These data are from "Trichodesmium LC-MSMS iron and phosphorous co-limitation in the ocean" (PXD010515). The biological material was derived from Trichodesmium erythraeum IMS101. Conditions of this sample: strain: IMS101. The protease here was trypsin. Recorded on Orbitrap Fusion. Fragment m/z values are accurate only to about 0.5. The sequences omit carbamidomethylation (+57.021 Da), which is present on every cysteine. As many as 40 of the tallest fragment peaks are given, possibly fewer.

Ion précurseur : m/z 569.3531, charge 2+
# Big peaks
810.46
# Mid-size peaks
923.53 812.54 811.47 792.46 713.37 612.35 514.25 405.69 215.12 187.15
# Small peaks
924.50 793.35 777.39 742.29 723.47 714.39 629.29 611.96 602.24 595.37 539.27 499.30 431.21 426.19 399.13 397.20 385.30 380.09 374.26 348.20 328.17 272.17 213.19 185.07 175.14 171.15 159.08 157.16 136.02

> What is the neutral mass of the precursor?
1136.692 Da, which is the difference m/z − 1.00728 multiplied by 2.

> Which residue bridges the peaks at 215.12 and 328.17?
The gap is 113.05, which matches leucine or isoleucine (L/I), residue mass 113.08.

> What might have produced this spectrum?
#1 TLLPTLNLPR | very strong, 99%

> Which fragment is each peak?
157.16 = y_1-18 | 175.14 = y_1 | 187.15 = a_2 | 215.12 = b_2 | 272.17 = y_2 | 328.17 = b_3 | 385.30 = y_3 | 405.69 = y_7(2+) | 499.30 = y_4 | 595.37 = y_5-17 | 612.35 = y_5 | 713.37 = y_6 | 714.39 = y_6 M+1 | 792.46 = y_7-18 | 810.46 = y_7 | 811.47 = y_7 M+1 | 923.53 = y_8 | 924.50 = y_8 M+1

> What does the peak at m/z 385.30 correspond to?
The peak at m/z 385.30 belongs to y_3, i.e. the last 3 residues (LPR), charge 1+.

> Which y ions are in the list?
y1, y2, y3, y4, y5, y6, y7 and y8.

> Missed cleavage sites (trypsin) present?
No.